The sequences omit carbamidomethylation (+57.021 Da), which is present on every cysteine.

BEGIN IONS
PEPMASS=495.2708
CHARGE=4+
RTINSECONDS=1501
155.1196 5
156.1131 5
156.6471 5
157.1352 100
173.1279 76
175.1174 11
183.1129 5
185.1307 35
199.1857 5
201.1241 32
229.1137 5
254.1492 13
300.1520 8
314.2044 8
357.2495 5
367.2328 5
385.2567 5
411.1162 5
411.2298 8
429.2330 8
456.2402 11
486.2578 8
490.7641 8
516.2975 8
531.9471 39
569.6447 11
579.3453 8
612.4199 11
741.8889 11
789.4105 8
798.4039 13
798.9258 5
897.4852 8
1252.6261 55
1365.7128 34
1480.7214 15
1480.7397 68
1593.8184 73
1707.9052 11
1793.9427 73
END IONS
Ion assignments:
175.1174: y1 +R
1252.6261: y10
1365.7128: y11 +L
1480.7397: y12 +D
1593.8184: y13 +I
531.9471: y13^3
569.6447: y14^3 +I
1793.9427: y15 +S
897.4852: y15^2
185.1307: b2 +AL
254.1492: b3-18
367.2328: b4-18
157.1352: a2
490.7641: parent-18^4
173.1279: internal LS-28
183.1129: internal LS-18
201.1241: internal LS
429.2330: internal SIID
Proposed sequence: ALSIIDLYEKEGISRDR (confidence 90%)
Chemical formula: C86H144N24O29
Calculated mass: 1977.0531 Da
Explained intensity: 79%
Neutral mass: 1977.054 Da
Order taken from the database: A1-L2, Y8-D16

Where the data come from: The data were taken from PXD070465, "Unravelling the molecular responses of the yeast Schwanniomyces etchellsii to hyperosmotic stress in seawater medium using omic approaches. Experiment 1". The sample: organism: Schwanniomyces etchellsii; strain: CECT 11406; material: yeast cells. Digested with trypsin. Tandem mass spectra were obtained on TripleTOF 6600+.